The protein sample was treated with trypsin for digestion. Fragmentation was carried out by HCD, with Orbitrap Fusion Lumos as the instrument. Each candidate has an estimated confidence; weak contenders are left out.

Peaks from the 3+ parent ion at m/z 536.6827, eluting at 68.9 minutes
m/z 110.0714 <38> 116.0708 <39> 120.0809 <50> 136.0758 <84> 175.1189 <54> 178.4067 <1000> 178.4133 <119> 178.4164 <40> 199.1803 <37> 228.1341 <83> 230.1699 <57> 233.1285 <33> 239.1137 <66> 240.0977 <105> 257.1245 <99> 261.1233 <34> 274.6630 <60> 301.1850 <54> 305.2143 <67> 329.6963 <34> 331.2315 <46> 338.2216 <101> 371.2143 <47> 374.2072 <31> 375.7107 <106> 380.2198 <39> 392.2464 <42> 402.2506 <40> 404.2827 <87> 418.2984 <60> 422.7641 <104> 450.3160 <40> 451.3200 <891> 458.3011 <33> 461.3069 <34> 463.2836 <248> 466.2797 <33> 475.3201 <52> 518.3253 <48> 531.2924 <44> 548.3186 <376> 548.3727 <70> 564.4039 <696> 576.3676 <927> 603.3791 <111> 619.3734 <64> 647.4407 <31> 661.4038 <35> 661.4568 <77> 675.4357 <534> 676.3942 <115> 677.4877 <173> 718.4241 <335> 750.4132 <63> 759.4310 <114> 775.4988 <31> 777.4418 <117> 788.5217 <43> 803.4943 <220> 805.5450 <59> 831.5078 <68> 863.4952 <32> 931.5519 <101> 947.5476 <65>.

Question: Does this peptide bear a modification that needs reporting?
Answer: Yes. Modification(s): a TMTpro tag on the N-terminus and a TMTpro tag on K9.

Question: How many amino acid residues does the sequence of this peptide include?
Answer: A total of 9 residues.

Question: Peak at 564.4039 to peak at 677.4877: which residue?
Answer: A residue mass of 113.0841, that of leucine or isoleucine (L/I), matches the observed gap of 113.0838.

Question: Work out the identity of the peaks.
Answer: y1 +K[+304.2071] 451.3200; y2 +I 564.4039; y3 +L 677.4877; y4 +Q 805.5450; b1 +[+304.2071]-S 392.2464; b2 +A 463.2836; b3 +L 576.3676; b4 +V 675.4357; b5 +Q 803.4943; b6 +Q 931.5519; y4-NH3 788.5217; a3 548.3727; a4 647.4407; a5 775.4988; internal VQ 228.1341; internal QQ 257.1245; intact tag 305.2143

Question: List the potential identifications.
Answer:
#1 [+304.2071]-SALVQQLIK[+304.2071] (0.99)

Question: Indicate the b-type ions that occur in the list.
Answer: b1, b2, b3, b4, b5 and b6.